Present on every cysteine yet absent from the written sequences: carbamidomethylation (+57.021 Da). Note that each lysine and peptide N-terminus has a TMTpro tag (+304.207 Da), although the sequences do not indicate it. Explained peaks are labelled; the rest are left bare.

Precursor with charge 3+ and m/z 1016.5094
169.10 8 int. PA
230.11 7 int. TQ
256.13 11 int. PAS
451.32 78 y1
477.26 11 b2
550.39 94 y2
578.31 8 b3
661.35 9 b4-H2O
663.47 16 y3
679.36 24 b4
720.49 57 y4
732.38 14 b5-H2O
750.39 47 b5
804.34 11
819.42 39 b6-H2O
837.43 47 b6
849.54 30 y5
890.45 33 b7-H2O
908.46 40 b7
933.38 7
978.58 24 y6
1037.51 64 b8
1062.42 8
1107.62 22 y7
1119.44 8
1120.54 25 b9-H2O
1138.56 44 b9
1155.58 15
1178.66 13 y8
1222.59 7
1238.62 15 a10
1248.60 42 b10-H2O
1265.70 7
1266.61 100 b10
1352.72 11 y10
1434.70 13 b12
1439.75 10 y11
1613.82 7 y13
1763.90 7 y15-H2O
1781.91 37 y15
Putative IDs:
#1 GDTTASAETQPASSSSSAEEEGIVK - near certain
Modifications: only the fixed ones
Formula: C113[13C]14H209N29[15N]4O52
Calculated monoisotopic mass: 3046.5075 Da
Precursor error: -0.4 ppm
Matched intensity: 94%
Bond coverage: 20 of 24
Stretches of unproven order: G1-D2, P11-A12

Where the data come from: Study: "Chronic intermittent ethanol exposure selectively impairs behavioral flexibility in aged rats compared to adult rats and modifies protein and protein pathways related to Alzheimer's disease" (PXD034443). The sample was taken from Rattus norvegicus. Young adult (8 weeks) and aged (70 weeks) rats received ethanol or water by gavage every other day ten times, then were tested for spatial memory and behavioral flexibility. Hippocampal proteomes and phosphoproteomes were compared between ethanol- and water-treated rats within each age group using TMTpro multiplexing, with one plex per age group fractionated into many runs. Experimental condition: material: hippocampus; time: young adult (8 weeks old at start); tmt mix: ethanol gavage and water gavage rats; fraction: 7. The protein sample was treated with trypsin for digestion. The measurements were made on Q Exactive HF.